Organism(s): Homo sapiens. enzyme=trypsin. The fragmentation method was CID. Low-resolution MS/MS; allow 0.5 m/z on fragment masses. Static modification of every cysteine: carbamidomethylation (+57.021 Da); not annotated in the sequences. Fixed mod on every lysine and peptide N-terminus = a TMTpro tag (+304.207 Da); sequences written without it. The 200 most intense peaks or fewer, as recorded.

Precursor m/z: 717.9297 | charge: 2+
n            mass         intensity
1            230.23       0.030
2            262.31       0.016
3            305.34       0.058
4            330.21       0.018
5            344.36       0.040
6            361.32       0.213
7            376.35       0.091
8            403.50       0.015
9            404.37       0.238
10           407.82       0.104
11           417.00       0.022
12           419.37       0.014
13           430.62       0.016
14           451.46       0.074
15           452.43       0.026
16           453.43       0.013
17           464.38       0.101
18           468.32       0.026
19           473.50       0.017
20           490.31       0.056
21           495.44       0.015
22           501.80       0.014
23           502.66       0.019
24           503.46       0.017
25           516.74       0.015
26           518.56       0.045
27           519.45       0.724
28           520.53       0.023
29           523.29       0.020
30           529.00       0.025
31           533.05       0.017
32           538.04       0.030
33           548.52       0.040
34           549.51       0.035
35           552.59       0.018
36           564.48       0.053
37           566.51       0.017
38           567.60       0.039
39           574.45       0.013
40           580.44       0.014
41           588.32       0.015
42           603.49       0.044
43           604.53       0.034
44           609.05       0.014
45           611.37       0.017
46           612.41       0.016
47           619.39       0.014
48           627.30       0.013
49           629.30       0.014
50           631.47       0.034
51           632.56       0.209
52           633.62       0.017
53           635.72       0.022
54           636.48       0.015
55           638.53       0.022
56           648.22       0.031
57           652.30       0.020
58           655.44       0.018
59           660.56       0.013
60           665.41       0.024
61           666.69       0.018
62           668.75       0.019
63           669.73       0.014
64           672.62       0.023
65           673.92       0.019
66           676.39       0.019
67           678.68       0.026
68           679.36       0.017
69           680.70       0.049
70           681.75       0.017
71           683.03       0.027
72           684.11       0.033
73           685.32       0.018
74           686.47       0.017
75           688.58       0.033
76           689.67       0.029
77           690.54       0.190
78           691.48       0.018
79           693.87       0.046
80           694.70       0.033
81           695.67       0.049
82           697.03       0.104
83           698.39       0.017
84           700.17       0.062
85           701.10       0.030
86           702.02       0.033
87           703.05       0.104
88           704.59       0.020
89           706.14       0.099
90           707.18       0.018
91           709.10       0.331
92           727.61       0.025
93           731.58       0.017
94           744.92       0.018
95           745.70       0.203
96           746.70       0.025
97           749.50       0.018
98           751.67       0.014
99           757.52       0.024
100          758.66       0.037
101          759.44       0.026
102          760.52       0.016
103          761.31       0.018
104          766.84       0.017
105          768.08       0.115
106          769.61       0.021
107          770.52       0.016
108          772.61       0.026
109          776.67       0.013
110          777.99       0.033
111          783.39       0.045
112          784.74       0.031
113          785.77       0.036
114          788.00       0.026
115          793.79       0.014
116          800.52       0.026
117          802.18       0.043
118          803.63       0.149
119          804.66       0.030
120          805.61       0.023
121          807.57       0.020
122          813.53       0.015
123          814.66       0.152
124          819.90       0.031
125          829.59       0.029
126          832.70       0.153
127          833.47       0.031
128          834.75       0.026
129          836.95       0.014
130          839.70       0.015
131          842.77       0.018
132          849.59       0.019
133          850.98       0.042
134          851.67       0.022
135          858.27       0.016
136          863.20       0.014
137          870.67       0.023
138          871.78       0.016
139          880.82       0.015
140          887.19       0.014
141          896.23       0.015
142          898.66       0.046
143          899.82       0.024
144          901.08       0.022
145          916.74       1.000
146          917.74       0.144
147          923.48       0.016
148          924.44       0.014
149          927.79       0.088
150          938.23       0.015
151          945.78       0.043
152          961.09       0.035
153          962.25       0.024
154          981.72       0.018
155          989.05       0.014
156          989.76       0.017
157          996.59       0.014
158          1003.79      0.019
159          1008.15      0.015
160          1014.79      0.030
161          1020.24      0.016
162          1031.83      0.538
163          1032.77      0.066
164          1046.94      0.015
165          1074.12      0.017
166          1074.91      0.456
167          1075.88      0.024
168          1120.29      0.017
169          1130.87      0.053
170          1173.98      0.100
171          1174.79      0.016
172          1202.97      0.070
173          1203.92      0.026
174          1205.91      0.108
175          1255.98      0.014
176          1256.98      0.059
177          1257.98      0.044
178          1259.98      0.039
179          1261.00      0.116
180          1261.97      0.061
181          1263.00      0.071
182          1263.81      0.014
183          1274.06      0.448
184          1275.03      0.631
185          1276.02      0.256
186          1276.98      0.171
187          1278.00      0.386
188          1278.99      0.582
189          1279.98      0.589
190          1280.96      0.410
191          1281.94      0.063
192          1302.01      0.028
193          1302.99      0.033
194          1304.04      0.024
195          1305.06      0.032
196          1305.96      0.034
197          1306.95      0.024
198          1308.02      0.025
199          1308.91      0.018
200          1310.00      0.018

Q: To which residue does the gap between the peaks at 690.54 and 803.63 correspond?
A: A difference of 113.09 is observed; it matches leucine or isoleucine (L/I), residue mass 113.08.

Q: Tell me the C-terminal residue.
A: Arginine (R).

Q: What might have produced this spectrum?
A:
- VDLLSLEVSR, probability 99%

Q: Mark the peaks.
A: 344.36 is y3-NH3; 361.32 is y3; 376.35 is a1; 404.37 is b1; 519.45 is b2; 520.53 is b2 isotope; 603.49 is y5; 632.56 is b3; 633.62 is b3 isotope; 672.62 is y6-H2O; 690.54 is y6; 691.48 is y6 isotope; 709.10 is prec-H2O++; 727.61 is b4-H2O; 745.70 is b4; 746.70 is b4 isotope; 803.63 is y7; 814.66 is b5-H2O; 832.70 is b5; 898.66 is y8-H2O; 899.82 is y8-H2O isotope; 916.74 is y8; 917.74 is y8 isotope; 927.79 is b6-H2O; 945.78 is b6; 1031.83 is y9; 1032.77 is y9 isotope; 1074.91 is b7; 1075.88 is b7 isotope; 1173.98 is b8; 1174.79 is b8 isotope; 1261.00 is b9; 1261.97 is b9 isotope

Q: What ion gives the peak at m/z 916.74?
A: m/z 916.74 = y8; the last 8 residues (LLSLEVSR), charge 1+.

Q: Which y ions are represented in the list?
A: y3, y5, y6, y7, y8 and y9.

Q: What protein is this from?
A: BEN domain-containing protein 3 (BEND3, Q5T5X7), residues 217 to 226.